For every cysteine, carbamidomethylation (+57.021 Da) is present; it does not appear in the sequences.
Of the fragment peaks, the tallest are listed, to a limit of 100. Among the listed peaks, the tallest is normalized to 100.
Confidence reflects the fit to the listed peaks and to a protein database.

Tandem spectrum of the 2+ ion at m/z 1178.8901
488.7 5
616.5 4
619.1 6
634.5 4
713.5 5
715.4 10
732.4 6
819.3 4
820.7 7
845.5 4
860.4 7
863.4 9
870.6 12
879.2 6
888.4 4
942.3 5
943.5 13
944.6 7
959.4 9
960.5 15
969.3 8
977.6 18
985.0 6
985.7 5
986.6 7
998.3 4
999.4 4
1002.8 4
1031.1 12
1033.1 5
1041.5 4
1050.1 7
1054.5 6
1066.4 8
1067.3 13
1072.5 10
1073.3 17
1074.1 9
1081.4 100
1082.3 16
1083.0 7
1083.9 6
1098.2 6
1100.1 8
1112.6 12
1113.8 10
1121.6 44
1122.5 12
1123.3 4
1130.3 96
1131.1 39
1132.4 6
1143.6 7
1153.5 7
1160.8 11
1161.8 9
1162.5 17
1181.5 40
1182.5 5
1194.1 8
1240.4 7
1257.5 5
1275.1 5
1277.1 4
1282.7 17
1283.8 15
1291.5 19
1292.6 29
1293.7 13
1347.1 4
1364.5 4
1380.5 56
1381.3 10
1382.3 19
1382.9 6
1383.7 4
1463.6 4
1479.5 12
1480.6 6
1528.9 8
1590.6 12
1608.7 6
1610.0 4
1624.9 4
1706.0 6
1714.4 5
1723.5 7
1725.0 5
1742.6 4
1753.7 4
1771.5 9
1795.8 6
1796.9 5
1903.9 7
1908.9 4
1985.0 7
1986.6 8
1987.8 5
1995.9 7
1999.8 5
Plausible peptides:
- SCNSNADEVAENS(+79.97)S(+79.97)DEDEPK 0.99
Chemical formula: C83H131N25O49P2S
Precursor error: -2.8 ppm
Intensity explained: 31%
Backbone bonds with an ion: 5 of 19
Peak annotations: 715.4: y(6)-NH3, 860.4: b(8)-H2O, 959.4: b(9)-H2O, 960.5: b(9)-NH3, 977.6: b(9), 1066.4: y(8), 1130.3: parent-H3PO4 2+, 1162.5: y(9)-H2O, 1282.7: y(11)-H3PO4, 1283.8: y(11)-H3PO4 isotope, 1291.5: b(12), 1380.5: y(11), 1381.3: y(11) isotope, 1479.5: y(12), 1480.6: y(12) isotope, 1590.6: y(13)-H2O, 1771.5: b(16)-H3PO4, 1908.9: y(16), 1995.9: y(17)

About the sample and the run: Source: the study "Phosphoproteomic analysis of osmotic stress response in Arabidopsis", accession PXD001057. The biological material was derived from Arabidopsis thaliana. Recorded for this sample: strain: Columbia-0; genotype: wild type; time: 10 d growth, 5 min treatment; medium: modified Murashige and Skoog liquid medium with 1% sucrose; extract: soluble fraction, phosphopeptides enriched by TiO2; fraction: SCX fraction 3. The mass spectrometer was LTQ Orbitrap. Expect fragment mass errors of up to 0.5 m/z.